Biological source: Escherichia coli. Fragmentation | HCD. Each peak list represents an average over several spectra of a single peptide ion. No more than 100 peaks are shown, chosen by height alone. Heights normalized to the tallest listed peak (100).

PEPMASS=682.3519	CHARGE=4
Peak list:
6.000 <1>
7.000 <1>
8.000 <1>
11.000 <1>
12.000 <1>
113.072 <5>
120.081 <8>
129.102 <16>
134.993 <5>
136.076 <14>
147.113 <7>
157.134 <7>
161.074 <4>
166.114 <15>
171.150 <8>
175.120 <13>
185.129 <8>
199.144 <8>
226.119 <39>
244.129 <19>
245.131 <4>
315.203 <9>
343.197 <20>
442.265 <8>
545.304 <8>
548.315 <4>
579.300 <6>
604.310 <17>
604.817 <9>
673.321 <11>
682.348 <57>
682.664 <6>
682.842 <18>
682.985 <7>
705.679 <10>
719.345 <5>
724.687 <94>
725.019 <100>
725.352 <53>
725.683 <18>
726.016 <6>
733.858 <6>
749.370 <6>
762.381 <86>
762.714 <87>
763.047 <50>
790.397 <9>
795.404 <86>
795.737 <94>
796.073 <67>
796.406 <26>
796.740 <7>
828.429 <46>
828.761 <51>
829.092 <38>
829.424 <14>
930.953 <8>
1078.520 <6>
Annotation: y1 +R = 175.120 | y2++ +R = 166.114 | y10++ = 604.310 | y13++ +GSD = 733.858 | y14++ +I = 790.397 | y15+++ +R = 579.300 | y18+++ +YTD = 705.679 | y19+++ +G = 724.687 | y20+++ +L = 762.381 | y21+++ +V = 795.404 | y22+++ +V = 828.429 | b3 +GSV = 244.129 | b4 +V = 343.197 | b5 +V = 442.265 | b3-H2O = 226.119 | a4 = 315.203 | p++++ = 682.348 | internal-AL-CO = 157.134 | internal-VV-CO = 171.150 | internal-AL = 185.129 | internal-VV = 199.144 | Y immonium = 136.076 | b3 isotope = 245.131 | y10++ isotope = 604.817 | y19+++ isotope = 725.019 | y19+++ 2nd isotope = 725.352 | y19+++ 3rd isotope = 725.683 | y20+++ isotope = 762.714 | y20+++ 2nd isotope = 763.047 | y21+++ isotope = 795.737 | y21+++ 2nd isotope = 796.073 | y21+++ 3rd isotope = 796.406 | y22+++ isotope = 828.761 | y22+++ 2nd isotope = 829.092 | y22+++ 3rd isotope = 829.424
Candidate peptides:
1. GSVVVLGYTDRIGSDAYNQALSERR: 0.90
PTMs: none
Formula: C116H188N36O40
Bonds covered: 11 of 24